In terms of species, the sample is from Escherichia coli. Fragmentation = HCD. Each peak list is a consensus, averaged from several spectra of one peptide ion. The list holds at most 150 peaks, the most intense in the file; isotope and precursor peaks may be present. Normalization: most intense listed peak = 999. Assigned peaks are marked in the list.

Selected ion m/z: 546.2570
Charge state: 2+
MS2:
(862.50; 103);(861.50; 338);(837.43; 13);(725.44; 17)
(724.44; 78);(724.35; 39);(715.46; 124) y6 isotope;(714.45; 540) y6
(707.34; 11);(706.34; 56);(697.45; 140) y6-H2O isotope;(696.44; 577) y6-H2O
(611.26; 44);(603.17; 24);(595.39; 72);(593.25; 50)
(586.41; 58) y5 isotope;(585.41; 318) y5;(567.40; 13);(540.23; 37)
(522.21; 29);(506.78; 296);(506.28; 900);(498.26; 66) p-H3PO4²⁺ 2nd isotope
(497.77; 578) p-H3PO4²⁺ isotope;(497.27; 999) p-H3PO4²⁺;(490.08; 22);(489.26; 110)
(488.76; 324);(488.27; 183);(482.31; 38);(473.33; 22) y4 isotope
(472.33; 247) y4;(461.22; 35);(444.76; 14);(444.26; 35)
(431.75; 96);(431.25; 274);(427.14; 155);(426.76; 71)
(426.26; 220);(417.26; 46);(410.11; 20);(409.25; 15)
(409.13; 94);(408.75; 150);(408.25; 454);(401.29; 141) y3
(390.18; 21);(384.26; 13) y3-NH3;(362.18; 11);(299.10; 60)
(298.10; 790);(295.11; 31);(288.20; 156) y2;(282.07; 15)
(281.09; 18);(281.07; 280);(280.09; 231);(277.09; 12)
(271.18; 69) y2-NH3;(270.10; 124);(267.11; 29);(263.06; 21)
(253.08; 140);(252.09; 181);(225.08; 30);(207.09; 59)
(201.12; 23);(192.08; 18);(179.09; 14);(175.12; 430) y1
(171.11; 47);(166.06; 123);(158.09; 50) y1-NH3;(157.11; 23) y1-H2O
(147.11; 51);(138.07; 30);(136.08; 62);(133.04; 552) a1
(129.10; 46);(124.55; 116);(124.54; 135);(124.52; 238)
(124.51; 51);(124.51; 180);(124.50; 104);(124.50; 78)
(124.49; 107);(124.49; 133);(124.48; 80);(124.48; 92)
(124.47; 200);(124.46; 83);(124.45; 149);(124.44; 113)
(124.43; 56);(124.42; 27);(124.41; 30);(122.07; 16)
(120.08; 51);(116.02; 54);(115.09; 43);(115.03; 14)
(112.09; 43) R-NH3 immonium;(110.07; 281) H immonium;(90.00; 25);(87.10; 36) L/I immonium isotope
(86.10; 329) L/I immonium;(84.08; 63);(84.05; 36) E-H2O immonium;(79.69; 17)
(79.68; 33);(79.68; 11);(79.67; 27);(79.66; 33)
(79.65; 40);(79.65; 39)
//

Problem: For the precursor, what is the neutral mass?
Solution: 1090.499 Da. Working: subtract the proton mass 1.00728 from the m/z, then multiply by 2.

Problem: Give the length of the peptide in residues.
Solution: 8 residues in total.

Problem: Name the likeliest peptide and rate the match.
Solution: C[+57.0215]H[+79.9663]ELALLR
Confidence in the match: secure, 99%
Could also be: none found

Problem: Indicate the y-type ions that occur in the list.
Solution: y1, y2, y3, y4, y5 and y6.